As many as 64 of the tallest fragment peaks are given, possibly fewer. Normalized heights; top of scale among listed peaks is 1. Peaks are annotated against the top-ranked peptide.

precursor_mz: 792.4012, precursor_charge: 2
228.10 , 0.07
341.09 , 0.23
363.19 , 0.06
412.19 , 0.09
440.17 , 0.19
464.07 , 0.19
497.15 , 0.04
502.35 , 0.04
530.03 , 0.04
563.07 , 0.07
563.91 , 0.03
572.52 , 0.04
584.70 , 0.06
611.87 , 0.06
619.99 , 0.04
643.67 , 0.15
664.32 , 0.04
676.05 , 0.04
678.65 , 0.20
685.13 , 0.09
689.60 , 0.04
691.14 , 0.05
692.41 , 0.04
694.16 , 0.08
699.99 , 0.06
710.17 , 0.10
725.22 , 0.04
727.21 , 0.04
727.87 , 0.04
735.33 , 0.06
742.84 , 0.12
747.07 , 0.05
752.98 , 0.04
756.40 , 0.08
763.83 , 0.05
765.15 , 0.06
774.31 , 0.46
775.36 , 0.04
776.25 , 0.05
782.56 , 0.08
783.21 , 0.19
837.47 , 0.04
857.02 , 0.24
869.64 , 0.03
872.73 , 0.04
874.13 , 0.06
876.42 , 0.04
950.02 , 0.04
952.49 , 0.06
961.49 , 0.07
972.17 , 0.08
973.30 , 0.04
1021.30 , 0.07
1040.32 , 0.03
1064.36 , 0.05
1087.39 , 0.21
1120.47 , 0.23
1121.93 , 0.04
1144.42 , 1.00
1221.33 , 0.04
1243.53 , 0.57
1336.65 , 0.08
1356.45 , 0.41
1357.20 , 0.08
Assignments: y3 +N[+0.9840]TK 363.19, y4 +T 464.07, y5 +V 563.07, y6 +F 710.17, y8 +DF 972.17, y9 +D 1087.39, y10 +G 1144.42, y11 +V 1243.53, y12 +L 1356.45, y12 2+ 678.65, y13 2+ +Q 742.84, b2 +VQ 228.10, b3 +L 341.09, b4 +V 440.17, b5 +G 497.15, b7 +DD 727.21, b8 +F 874.13, b9 +F 1021.30, b10 +V 1120.47, b11 +T 1221.33, b12 +N[+0.9840] 1336.65, a4 412.19, precursor-H2O 2+ 783.21, y8 M+1 973.30
Best match: VQLVGDDFFVTN[+0.9840]TK
Confidence in the match: 98%
Runners-up: none in contention
Error: -0.0 ppm
Share of listed intensity explained: 62%
Bonds covered: 12 of 13
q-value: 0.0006
Precursor neutral mass: 1582.788 Da

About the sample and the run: The digest was prepared with trypsin. The spectra come from Orbitrap Fusion Lumos, and fragmentation was by CID. Fragment tolerance: 0.5 m/z.